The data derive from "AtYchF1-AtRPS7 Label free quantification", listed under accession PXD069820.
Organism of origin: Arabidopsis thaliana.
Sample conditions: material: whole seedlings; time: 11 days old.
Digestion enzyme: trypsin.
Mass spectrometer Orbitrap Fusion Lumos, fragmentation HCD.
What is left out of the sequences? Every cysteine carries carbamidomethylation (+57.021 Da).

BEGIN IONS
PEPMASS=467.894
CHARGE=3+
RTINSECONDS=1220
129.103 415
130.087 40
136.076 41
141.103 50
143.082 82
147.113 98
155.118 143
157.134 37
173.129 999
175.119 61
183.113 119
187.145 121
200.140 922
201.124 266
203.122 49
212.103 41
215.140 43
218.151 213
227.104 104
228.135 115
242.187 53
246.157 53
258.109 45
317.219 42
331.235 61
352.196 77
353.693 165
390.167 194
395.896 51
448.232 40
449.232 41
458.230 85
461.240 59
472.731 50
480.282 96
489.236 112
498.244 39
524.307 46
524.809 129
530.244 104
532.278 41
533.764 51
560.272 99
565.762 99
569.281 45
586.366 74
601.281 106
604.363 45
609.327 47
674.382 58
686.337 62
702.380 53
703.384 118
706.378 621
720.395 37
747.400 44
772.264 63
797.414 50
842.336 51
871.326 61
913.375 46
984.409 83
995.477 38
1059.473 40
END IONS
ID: SLAADM(+15.99)DDHVLKA (near certain)
Modifications: oxidation on M6 | Calculated mass: 1400.6606 Da | Explained intensity: 44% | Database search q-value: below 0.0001 | From protein: MLP-like protein 328 (MLP328, Q9ZVF3)
Fragment ions:
- 173.129: a2
- 183.113: b2-H2O
- 200.140: y2-H2O
- 201.124: b2
- 218.151: y2
- 258.109: int. AAD
- 331.235: y3
- 458.230: b5
- 472.731: y8++
- 498.244: y9-CH4SO++
- 530.244: y9++
- 533.764: y10-CH4SO++
- 565.762: y10++
- 569.281: y11-CH4SO++
- 601.281: y11++
- 797.414: y7
- 995.477: y9-CH4SO
- 1059.473: y9
Likely co-fragmented peptide: NIPEYVAK, charge 2, m/z 467.26; its peaks: y1 147.113, b2 228.135, y3 317.219, y4 480.282, y5 609.327, y6 706.378